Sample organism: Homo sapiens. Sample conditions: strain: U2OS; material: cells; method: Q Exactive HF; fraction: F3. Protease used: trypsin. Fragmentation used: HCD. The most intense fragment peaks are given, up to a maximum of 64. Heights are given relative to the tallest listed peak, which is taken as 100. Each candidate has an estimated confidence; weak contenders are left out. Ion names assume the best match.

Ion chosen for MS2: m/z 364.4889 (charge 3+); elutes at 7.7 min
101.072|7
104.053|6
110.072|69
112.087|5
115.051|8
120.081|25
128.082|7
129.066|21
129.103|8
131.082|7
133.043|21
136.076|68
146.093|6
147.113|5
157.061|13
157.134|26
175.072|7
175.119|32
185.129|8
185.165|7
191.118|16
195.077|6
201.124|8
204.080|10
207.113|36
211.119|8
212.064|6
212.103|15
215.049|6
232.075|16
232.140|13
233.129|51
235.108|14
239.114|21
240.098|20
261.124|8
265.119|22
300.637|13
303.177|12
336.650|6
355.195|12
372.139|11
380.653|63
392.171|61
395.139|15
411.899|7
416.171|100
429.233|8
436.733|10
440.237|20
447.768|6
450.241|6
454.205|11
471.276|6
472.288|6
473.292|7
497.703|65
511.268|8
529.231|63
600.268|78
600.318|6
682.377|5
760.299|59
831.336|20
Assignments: 175.119: y1 +R, 232.140: y2 +G, 392.171: y3 +C(+57.02), 529.231: y4 +H, 265.119: y4^2+, 600.268: y5 +A, 300.637: y5^2+, 760.299: y6 +C(+57.02), 380.653: y6^2+, 831.336: y7 +A, 416.171: y7^2+, 497.703: y8^2+ +Y, 261.124: b2 +PY, 372.139: y6-NH3^2+, 233.129: a2, 204.080: internal-AC(+57.02)-CO, 207.113: internal-YA-CO, 232.075: internal-AC(+57.02), 235.108: internal-YA, 395.139: internal-YAC(+57.02), 110.072: Imm-H, 112.087: Imm-R-NH3, 133.043: Imm-C(cam), 136.076: Imm-Y
Top candidate: PYAC(+57.02)AHC(+57.02)GR
Conf.: 0.99
Share of listed intensity explained: 69%
Backbone bonds with an ion: 8 of 8
Protein match: Zinc finger protein 771 (ZNF771, Q7L3S4)
Protein positions: 146-154
Taxon: Homo sapiens
Order not fixed by the main ion series: none